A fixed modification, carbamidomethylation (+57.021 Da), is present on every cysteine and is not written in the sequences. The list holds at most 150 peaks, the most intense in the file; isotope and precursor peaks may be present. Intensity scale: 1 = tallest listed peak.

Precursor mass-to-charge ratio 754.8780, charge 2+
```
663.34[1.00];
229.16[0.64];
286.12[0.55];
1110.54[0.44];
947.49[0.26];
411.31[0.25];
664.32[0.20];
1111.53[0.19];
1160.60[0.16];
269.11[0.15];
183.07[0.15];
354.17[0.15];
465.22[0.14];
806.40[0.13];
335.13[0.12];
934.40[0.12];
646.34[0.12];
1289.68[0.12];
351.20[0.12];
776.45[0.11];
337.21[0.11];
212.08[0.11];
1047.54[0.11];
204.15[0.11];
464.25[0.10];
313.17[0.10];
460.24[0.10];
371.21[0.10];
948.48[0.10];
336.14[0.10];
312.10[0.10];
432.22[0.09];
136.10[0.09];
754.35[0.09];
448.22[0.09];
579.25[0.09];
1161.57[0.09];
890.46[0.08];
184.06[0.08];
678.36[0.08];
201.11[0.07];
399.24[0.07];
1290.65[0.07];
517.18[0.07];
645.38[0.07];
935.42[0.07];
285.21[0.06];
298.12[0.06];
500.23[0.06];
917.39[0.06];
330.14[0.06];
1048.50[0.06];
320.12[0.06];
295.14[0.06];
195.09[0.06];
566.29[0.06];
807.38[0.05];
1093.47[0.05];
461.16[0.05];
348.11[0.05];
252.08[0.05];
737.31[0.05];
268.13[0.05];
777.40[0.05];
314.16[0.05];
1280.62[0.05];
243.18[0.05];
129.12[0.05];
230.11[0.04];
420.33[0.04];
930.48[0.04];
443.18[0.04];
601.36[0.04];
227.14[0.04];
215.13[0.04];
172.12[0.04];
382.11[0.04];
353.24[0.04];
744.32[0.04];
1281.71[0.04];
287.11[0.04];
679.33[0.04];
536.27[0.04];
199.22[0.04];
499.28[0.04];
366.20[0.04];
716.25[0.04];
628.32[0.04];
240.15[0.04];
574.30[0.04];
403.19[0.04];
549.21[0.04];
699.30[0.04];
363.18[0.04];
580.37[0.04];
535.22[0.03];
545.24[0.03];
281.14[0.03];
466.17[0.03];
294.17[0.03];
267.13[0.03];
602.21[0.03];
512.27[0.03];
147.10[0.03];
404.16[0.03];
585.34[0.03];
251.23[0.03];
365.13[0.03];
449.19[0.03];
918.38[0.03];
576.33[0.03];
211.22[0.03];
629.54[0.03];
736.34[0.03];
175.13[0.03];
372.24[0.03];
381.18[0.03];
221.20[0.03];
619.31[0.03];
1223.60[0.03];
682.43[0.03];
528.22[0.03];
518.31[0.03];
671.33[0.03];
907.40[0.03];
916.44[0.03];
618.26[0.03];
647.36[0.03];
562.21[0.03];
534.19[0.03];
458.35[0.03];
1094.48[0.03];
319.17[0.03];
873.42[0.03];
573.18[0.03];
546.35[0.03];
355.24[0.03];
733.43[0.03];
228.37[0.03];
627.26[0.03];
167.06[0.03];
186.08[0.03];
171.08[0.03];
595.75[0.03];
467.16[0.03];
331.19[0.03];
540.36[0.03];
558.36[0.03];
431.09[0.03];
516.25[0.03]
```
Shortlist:
1. NNGIYGNIPTNFGK (0.99)
Mods: none | Share of listed intensity explained: 49% | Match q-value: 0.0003 | Measured neutral mass: 1507.741 Da | Order not shown by the fragments: none
Ion assignments:
  663.34 y6
  229.16 b2
  286.12 b3
  1110.54 y10
  947.49 y9
  664.32 y6 iso1
  1111.53 y10 iso1
  269.11 b3-NH3
  465.22 y4
  646.34 y6-NH3
  351.20 y3
  776.45 y7
  212.08 b2-NH3
  204.15 y2
  371.21 a4
  948.48 y9 iso1
  136.10 imm(Y)
  448.22 y4-NH3
  890.46 y8
  201.11 a2
  399.24 b4
  645.38 y6-H2O
  566.29 y5
  268.13 b3-H2O
  777.40 y7 iso1
  1280.62 y12
  129.12 y1-H2O
  930.48 y9-NH3
  601.36 b6-H2O
  382.11 b4-NH3
  1281.71 y12 iso1
  716.25 b7-NH3
  545.24 b5-NH3
  466.17 y4 iso1
  147.10 y1
  449.19 y4-NH3 iso1
  381.18 b4-H2O
  619.31 b6
  1223.60 y11
  647.36 y6-NH3 iso1
  562.21 b5
  873.42 y8-NH3
  186.08 y2-H2O

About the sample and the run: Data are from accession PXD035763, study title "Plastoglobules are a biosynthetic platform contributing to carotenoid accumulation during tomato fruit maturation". Organism(s): Solanum lycopersicum. Plastoglobules were isolated from chloroplasts of mature green tomato fruit and chromoplasts of ripe red fruit. Their proteomes were compared to test whether chromoplast plastoglobules act as a carotenoid biosynthesis platform. Two independent biological replicates were analysed per plastid type. Plastoglobules isolated by sucrose gradient flotation, acetone precipitated, miST digestion with LysC/trypsin, SCX cleanup, nanoLC-MS/MS on Orbitrap Exploris 480. Recorded for this sample: strain: Micro-Tom; material: fruit plastoglobules. Cleaved with trypsin. Measurements were performed with Orbitrap Exploris 480 as the instrument. MS2 resolution: low (0.5 m/z tolerance).